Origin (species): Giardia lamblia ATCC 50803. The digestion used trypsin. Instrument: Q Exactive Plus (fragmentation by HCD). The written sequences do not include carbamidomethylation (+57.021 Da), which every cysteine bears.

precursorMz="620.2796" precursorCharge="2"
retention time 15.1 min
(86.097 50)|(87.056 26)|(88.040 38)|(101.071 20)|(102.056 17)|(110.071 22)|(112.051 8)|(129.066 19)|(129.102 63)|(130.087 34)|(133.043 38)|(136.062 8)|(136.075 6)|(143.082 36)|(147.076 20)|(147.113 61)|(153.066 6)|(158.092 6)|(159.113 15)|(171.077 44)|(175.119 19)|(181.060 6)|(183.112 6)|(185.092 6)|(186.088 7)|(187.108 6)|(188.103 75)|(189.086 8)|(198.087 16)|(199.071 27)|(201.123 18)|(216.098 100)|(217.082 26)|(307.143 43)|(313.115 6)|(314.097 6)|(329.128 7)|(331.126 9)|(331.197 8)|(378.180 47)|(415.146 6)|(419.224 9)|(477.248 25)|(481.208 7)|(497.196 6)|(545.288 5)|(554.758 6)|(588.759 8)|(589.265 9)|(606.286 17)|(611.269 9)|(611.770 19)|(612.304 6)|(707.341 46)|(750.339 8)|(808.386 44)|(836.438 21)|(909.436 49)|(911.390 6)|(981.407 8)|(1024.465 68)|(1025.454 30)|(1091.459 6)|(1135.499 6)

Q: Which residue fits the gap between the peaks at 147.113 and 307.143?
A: Here the gap is 160.030, a match for cysteine (C) with carbamidomethylation with its residue mass of 160.031.

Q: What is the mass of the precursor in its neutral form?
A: 1238.545 Da, where the mass equals 2 times (m/z − 1.00728).

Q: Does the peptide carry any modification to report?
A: No, none to report.

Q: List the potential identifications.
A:
  NTDTTTEVACK (almost certain, 99%)

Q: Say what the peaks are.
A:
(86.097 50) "?"|(87.056 26) "a1"|(88.040 38) "imm. D"|(101.071 20) "?"|(102.056 17) "imm. E"|(110.071 22) "?"|(112.051 8) "?"|(129.066 19) "?"|(129.102 63) "y1-H2O"|(130.087 34) "y1-NH3"|(133.043 38) "imm. C(cam)"|(136.062 8) "?"|(136.075 6) "?"|(143.082 36) "?"|(147.076 20) "?"|(147.113 61) "y1"|(153.066 6) "?"|(158.092 6) "?"|(159.113 15) "?"|(171.077 44) "?"|(175.119 19) "?"|(181.060 6) "?"|(183.112 6) "?"|(185.092 6) "?"|(186.088 7) "?"|(187.108 6) "?"|(188.103 75) "a2"|(189.086 8) "TD-CO internal"|(198.087 16) "b2-H2O"|(199.071 27) "b2-NH3"|(201.123 18) "?"|(216.098 100) "b2"|(217.082 26) "TD internal"|(307.143 43) "y2"|(313.115 6) "b3-H2O"|(314.097 6) "b3-NH3"|(329.128 7) "?"|(331.126 9) "b3"|(331.197 8) "?"|(378.180 47) "y3"|(415.146 6) "b4-NH3"|(419.224 9) "?"|(477.248 25) "y4"|(481.208 7) "?"|(497.196 6) "?"|(545.288 5) "?"|(554.758 6) "?"|(588.759 8) "?"|(589.265 9) "y5-NH3"|(606.286 17) "y5"|(611.269 9) "p-H2O(2+)"|(611.770 19) "p-NH3(2+)"|(612.304 6) "?"|(707.341 46) "y6"|(750.339 8) "?"|(808.386 44) "y7"|(836.438 21) "?"|(909.436 49) "y8"|(911.390 6) "?"|(981.407 8) "?"|(1024.465 68) "y9"|(1025.454 30) "?"|(1091.459 6) "?"|(1135.499 6) "?"

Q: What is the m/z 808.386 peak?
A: The ion at m/z 808.386 is y7, corresponding to the last 7 residues (TTEVACK), charge 1+.

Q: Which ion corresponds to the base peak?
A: The peak at m/z 216.098 is assigned to b2, which represents the first 2 residues (NT), charge 1+.

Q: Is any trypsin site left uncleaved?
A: None.

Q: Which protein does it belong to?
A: Kinase, NEK (GL50803_0095717, A8B2L1, Giardia intestinalis), residues 28 to 38.